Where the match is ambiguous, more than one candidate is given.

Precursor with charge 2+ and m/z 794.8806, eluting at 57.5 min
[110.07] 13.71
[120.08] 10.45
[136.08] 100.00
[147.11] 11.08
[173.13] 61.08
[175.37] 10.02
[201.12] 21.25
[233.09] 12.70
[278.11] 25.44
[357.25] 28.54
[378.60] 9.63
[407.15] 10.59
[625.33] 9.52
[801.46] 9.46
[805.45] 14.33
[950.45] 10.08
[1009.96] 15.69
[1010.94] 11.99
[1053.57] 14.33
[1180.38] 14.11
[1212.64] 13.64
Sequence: YNEETFGYEVPIK
Assignment confidence: confident
PTMs: none
Molecular formula: C74H105N15O24
Theoretical neutral mass: 1587.7457 Da
Mass error: +0.6 ppm
Backbone bonds with an ion: 6 of 12
Organism: Homo sapiens
Order not shown by the fragments: Y1-N2, T5-F6, G7-V10, P11-I12
Annotation: 147.11 = y1 +K | 357.25 = y3 +PI | 805.45 = y7 | 1053.57 = y9 +TF | 278.11 = b2 +YN | 407.15 = b3 +E | 120.08 = F immonium | 136.08 = Y immonium

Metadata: Source species: Homo sapiens. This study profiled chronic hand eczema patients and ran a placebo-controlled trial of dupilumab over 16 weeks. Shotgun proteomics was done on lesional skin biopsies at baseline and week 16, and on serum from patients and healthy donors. Experimental condition: material: skin. The digesting enzyme was trypsin. MS instrument: Orbitrap Exploris 480 | fragmentation: HCD.